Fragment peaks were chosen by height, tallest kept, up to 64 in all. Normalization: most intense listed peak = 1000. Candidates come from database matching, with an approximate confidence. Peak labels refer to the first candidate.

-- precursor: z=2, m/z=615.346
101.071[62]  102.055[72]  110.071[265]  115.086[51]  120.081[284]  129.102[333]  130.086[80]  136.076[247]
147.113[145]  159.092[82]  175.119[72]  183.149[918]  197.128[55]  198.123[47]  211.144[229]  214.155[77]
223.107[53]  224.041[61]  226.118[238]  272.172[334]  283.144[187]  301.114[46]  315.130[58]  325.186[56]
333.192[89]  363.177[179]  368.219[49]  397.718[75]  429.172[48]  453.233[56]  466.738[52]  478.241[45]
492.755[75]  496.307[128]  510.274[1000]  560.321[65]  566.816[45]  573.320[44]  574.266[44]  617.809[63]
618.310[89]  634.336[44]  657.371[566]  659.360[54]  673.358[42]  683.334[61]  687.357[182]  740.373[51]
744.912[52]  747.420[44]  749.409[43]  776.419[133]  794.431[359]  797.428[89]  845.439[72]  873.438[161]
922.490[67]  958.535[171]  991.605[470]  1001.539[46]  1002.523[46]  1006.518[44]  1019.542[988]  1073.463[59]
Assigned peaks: y1 = 147.113, y2 = 333.192, y4 = 560.321, y5 = 657.371, y6 = 794.431, y6++ = 397.718, y7 = 922.490, y8 = 1019.542, y8++ = 510.274, y9++ = 566.816, b2 = 211.144, b5 = 573.320, y1-H2O = 129.102, y1-NH3 = 130.086, y7-NH3++ = 453.233, y8-NH3 = 1002.523, a2 = 183.149, internal-PQ-CO = 198.123, internal-PQ = 226.118, internal-PNL = 325.186, internal-PQH = 363.177, internal-PQHPNL = 687.357, Imm-Q = 101.071, Imm-H = 110.071, Imm-W = 159.092
Match: PIPQHPNLWK (high, 99%)
Molecular formula: C59H88N16O13
Intensity explained: 62%
Cleavages seen: 8 of 9
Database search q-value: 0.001
Protein match: Transketolase central region (Amuc_0886, B2UQI4)
Precursor neutral mass: 1228.677 Da
Termini: one end was not made by the enzyme
Order not shown by the fragments: N7-L8

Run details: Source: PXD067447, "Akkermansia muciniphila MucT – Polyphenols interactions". Sample: Akkermansia muciniphila ATCC BAA-835. Sample conditions: strain: MucT (ATCC BAA-835); material: cells; medium: basal medium; treatment: vehicle control; time: 12 h. Protease for the digest: trypsin. The instrument was Orbitrap Exploris 480, and the fragmentation method was HCD.